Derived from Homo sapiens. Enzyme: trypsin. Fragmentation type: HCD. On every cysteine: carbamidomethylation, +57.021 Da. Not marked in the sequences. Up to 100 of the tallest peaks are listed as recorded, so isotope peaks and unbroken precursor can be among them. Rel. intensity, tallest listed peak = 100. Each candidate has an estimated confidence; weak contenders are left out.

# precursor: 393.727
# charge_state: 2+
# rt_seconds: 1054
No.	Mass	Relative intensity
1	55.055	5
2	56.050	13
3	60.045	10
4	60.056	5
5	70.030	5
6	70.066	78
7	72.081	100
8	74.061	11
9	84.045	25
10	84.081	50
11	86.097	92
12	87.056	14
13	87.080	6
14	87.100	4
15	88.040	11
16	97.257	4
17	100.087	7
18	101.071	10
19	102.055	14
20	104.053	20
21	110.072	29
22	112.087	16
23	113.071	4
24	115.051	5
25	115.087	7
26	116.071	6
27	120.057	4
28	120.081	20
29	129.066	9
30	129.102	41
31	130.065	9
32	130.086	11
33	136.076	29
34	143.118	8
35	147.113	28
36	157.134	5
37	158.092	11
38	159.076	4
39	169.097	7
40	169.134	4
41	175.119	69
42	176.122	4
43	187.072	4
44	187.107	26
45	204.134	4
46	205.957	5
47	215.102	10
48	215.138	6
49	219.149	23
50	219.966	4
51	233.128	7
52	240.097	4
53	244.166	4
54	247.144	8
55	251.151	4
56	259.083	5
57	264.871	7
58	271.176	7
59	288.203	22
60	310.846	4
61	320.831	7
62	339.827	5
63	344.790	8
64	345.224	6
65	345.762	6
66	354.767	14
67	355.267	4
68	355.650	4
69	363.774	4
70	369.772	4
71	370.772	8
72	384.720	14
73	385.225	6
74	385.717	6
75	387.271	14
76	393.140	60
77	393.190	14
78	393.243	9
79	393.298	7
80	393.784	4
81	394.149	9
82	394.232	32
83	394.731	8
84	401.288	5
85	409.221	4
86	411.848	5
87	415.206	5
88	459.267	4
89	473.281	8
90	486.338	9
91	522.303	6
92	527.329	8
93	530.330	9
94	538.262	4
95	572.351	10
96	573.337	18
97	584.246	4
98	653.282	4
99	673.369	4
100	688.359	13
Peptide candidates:
* NGEVVLR - 85%
Mods: none
Molecular formula: C33H59N11O11
Monoisotopic mass: 785.4396 Da
Share of listed intensity explained: 31%
Backbone bonds with an ion: 4 of 6
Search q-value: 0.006
Protein: Nuclear prelamin A recognition factor (NARF, Q9UHQ1)
Residues: 336-342
Precursor neutral mass: 785.439 Da
Identified fragments:
| m/z | ion |
|---|---|
| 72.081 | immonium V |
| 84.045 | immonium E-H2O |
| 86.097 | immonium L/I |
| 87.056 | a1 |
| 87.100 | immonium L/I isotope |
| 102.055 | immonium E |
| 112.087 | immonium R-NH3 |
| 158.092 | y1-NH3 |
| 175.119 | y1 |
| 176.122 | y1 isotope |
| 271.176 | y2-NH3 |
| 288.203 | y2 |
| 384.720 | prec-H2O++ |
| 385.225 | prec-H2O++ isotope |
| 387.271 | y3 |
| 486.338 | y4 |